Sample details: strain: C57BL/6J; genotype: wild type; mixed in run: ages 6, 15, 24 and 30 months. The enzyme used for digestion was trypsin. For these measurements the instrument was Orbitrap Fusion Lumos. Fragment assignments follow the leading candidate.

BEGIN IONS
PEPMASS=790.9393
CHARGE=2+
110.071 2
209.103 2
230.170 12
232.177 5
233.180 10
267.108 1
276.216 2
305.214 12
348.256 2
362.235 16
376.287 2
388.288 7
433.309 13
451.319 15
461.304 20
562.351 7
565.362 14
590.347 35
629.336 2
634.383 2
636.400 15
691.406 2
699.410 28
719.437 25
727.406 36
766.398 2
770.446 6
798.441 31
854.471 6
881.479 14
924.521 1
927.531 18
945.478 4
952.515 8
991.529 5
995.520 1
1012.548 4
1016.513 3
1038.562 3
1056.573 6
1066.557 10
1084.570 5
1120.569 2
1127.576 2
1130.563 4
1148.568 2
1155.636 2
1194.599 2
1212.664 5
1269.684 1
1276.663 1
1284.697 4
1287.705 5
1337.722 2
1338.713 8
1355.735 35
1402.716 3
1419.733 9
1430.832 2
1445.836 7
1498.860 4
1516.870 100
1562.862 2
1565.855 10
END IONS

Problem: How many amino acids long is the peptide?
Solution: Its length is 9 residues.

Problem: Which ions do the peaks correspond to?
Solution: y1 +K(tmtpro) = 451.319, y2 +N = 565.362, y3 +A = 636.400, y5 +AM(ox) = 854.471, y6 +H = 991.529, y7 +E = 1120.569, b1 +(tmtpro)-G = 362.235, b2 +V = 461.304, b3 +E = 590.347, b4 +H = 727.406, b5 +A = 798.441, b6 +M(ox) = 945.478, b7 +A = 1016.513, b8 +N = 1130.563, y4-CH4SO = 719.437, y6-CH4SO = 927.531, y7-CH4SO = 1056.573, y8-CH4SO = 1155.636, b6-CH4SO = 881.479, b7-CH4SO = 952.515, b8-CH4SO = 1066.557, a2 = 433.309, a3 = 562.351, a4 = 699.410, a5 = 770.446, immonium H = 110.071, whole tag = 305.214

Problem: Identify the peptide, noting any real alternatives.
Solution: (tmtpro)-GVEHAM(ox)ANK(tmtpro)
Estimated confidence: 99%

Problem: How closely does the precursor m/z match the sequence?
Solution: A theoretical m/z of 790.9392 puts the error at +0.2 ppm.